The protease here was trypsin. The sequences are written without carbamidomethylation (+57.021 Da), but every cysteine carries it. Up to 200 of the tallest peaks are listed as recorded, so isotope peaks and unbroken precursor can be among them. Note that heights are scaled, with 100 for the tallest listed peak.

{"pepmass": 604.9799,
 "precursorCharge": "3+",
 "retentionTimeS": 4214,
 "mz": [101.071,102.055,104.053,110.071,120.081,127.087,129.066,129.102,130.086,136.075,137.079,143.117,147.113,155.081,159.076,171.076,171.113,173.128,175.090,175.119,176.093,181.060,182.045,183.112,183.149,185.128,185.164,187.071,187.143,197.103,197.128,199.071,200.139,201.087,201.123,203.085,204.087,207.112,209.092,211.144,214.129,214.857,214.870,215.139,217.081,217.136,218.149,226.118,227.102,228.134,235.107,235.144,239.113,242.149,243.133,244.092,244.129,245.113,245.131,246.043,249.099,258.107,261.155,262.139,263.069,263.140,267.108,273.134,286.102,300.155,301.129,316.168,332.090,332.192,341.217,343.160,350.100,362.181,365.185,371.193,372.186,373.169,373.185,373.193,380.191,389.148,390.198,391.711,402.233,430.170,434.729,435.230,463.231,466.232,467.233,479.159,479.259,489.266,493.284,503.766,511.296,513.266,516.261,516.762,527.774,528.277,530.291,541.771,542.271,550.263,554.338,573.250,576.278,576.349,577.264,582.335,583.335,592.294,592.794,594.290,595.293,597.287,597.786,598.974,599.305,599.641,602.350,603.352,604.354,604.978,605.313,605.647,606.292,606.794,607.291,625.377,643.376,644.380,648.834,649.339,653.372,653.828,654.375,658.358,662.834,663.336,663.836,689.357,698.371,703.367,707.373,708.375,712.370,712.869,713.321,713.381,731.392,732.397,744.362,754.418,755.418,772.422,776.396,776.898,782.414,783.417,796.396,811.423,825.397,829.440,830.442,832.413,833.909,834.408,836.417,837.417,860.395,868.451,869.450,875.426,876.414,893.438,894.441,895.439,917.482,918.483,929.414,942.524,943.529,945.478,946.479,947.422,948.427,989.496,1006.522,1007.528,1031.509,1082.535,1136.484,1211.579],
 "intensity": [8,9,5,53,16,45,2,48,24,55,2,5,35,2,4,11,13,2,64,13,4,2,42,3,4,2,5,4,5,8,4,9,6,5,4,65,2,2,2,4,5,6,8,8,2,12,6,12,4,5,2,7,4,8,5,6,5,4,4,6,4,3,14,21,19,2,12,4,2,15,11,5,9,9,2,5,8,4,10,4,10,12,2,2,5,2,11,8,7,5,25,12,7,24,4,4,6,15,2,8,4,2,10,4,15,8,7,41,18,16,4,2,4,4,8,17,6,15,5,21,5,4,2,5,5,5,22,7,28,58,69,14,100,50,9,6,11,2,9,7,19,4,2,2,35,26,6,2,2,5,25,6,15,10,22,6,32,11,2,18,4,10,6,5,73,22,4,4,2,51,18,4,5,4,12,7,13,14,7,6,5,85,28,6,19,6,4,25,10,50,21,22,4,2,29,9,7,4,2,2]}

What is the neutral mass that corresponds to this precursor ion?
In daltons, 1811.918, from (m/z − 1.00728) × 3.

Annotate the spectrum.
y1+ at 147.113 | y2+ at 262.139 | y3+ at 390.198 | y4+ at 489.266 | y5+ at 602.350 | y6+ at 731.392 | y7+ at 868.451 | y7++ at 434.729 | y8+ at 1031.509 | y8++ at 516.261 | b2+ at 214.129 | b5+ at 511.296 | b6+ at 582.335 | b7+ at 653.372 | b8+ at 782.414 | b8++ at 391.711 | b9+ at 945.478 | b10+ at 1082.535 | b10++ at 541.771 | b11+ at 1211.579 | b12++ at 662.834 | b13++ at 712.370 | b14++ at 776.396 | b15++ at 833.909 | y1-H2O+ at 129.102 | y1-NH3+ at 130.086 | y2-H2O+ at 244.129 | y2-NH3+ at 245.113 | y3-H2O+ at 372.186 | y3-NH3+ at 373.169 | b2-NH3+ at 197.103 | b5-H2O+ at 493.284 | b11-H2O++ at 597.287 | b12-H2O++ at 653.828 | b13-H2O++ at 703.367 | b15-NH3++ at 825.397 | a6+ at 554.338 | a7+ at 625.377 | a8+ at 754.418 | a9+ at 917.482 | prec-H2O+++ at 598.974 | prec+++ at 604.978 | internal IVQ at 341.217 | internal VQD at 343.160 | internal HEI-H2O at 362.181 | internal HEI at 380.191 | internal EYH at 430.170 | internal HEIV at 479.259 | imm(Q) at 101.071 | imm(E) at 102.055 | imm(H) at 110.071 | imm(Y) at 136.075 | imm(Y) isotope at 137.079 | y2+ isotope at 263.140 | y3-H2O+ isotope at 373.193 | y7++ isotope at 435.230 | y8++ isotope at 516.762 | b10++ isotope at 542.271 | b6+ isotope at 583.335 | b11-H2O++ isotope at 597.786 | prec-H2O+++ isotope at 599.305 | prec-H2O+++ 2nd isotope at 599.641 | y5+ isotope at 603.352 | prec+++ isotope at 605.313 | prec+++ 2nd isotope at 605.647 | b7+ isotope at 654.375 | b12++ isotope at 663.336 | b12++ 2nd isotope at 663.836 | b13++ isotope at 712.869 | y6+ isotope at 732.397 | a8+ isotope at 755.418 | b14++ isotope at 776.898 | b8+ isotope at 783.417 | b15++ isotope at 834.408 | y7+ isotope at 869.450 | a9+ isotope at 918.483 | b9+ isotope at 946.479

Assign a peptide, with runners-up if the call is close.
GRLPSAAEYHEIVQDK [very strong]

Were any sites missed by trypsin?
1 missed: after R2.

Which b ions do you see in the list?
b2, b5, b6, b7, b8, b9, b10, b11, b12, b13, b14 and b15.

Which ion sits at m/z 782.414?
That peak, m/z 782.414, is b8+: the first 8 residues (GRLPSAAE), charge 1+.

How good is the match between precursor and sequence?
The calculated m/z comes out at 604.9795, for an error of +0.7 ppm.